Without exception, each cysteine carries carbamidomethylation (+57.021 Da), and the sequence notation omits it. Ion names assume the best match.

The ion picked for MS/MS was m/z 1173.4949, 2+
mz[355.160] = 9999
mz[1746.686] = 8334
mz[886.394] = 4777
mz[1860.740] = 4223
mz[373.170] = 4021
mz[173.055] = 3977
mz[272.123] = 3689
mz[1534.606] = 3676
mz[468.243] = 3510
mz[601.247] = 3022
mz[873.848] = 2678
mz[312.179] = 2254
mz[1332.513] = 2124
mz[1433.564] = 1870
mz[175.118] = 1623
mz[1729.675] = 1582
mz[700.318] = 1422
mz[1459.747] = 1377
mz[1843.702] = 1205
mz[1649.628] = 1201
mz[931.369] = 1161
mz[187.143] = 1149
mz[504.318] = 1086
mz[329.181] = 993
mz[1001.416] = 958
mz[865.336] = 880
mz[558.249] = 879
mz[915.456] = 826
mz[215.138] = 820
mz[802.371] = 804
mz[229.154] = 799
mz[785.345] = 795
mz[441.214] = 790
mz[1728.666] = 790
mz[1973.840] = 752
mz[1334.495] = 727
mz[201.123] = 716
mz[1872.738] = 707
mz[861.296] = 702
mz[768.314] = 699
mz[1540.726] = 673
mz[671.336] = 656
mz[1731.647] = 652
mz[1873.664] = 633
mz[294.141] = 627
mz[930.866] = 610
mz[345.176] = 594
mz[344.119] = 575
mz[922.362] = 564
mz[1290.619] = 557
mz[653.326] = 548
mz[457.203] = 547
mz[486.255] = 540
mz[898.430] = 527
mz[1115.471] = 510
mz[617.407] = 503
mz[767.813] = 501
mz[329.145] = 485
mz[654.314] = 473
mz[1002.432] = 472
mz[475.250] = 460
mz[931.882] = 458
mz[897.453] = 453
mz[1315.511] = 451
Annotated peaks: y1 +R (175.118) | y2 +H (312.179) | y3 +E (441.214) | y4 +C (601.247) | y5 +V (700.318) | y6 +W (886.394) | y7 +D (1001.416) | y8 +N (1115.471) | y10 +CG (1332.513) | y11 +T (1433.564) | y12 +T (1534.606) | y12^2 (767.813) | y13 +D (1649.628) | y14 +P (1746.686) | y14^2 (873.848) | y15 +N (1860.740) | y15^2 (930.866) | b1 +(+43.01)-E (173.055) | b2 +V (272.123) | b3 +T (373.170) | b4 +I (486.255) | y14-H2O (1728.666) | y14-NH3 (1729.675) | y14-NH3^2 (865.336) | y15-NH3 (1843.702) | y15-NH3^2 (922.362) | b3-H2O (355.160) | b4-H2O (468.243) | a3 (345.176) | internal TI-CO (187.143) | internal VT (201.123) | internal TI (215.138) | internal TIN (329.181) | y12^2 M+1 (768.314) | y15^2 M+1 (931.369)
Likeliest peptide: (+43.01)-EVTINPDTTCGNDWVCEHR
Match confidence: 90%
Modified residues: carbamylation on the N-terminus
Calculated mass: 2344.9801 Da
Mass error: -2.1 ppm
Bonds covered: 17 of 18
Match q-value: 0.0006
Measured neutral mass: 2344.975 Da
Order not fixed by the main ion series: C10-G11

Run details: Sampled organism(s): Homo sapiens. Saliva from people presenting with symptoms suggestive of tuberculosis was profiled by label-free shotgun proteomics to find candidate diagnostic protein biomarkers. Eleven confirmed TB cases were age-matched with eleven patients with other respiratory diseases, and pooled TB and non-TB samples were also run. Conditions of this sample: material: saliva. Protease: trypsin. Which instrument and fragmentation? Q Exactive and HCD.